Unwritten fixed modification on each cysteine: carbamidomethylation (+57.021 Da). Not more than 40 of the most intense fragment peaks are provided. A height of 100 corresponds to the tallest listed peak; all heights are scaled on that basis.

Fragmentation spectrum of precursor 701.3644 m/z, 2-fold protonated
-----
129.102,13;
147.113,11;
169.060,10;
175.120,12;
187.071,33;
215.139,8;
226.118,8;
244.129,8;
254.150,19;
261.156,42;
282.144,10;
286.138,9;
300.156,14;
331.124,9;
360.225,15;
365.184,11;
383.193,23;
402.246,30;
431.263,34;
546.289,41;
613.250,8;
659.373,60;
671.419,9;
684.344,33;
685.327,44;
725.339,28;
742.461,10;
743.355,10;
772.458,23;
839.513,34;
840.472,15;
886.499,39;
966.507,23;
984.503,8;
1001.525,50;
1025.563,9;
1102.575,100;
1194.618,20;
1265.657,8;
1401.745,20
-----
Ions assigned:
y1 +K 147.11
y2 +N 261.16
y3 +V 360.23
y4 +A 431.26
y5 +D 546.29
y6 +L 659.37
y7 +L 772.46
y8 +N 886.50
y9 +D 1001.53
y10 +T 1102.58
b2 +EG 187.07
b3 +I 300.16
b7 743.36
y1-H2O 129.10
y2-NH3 244.13
y9-NH3 984.50
b2-H2O 169.06
b3-H2O 282.14
b4-H2O 383.19
b6-NH3 613.25
internal IT 215.14
internal DAV 286.14
internal TDN 331.12
Suggested sequence: EGITDNLLDAVNK
Match confidence: 0.99
Modified residues: none; Formula: C59H100N16O23; Theoretical neutral mass: 1400.7147 Da; Precursor error: -0.3 ppm; Explained intensity: 63%; Taxon: Trichoplusia ni; Precursor neutral mass: 1400.714 Da; Order taken from the database: E1-G2

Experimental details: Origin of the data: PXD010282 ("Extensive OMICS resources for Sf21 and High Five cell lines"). Species listed for the study: Spodoptera frugiperda and Trichoplusia ni. Sample conditions: strain: High Five; material: cells; extract: tryptic peptides, high pH reversed-phase prefractionated; method: MaxQuant Andromeda peak list, HCD FTMS. The sample was digested using trypsin. Where isotope peaks gave a fragment's charge, it was converted to its singly charged m/z.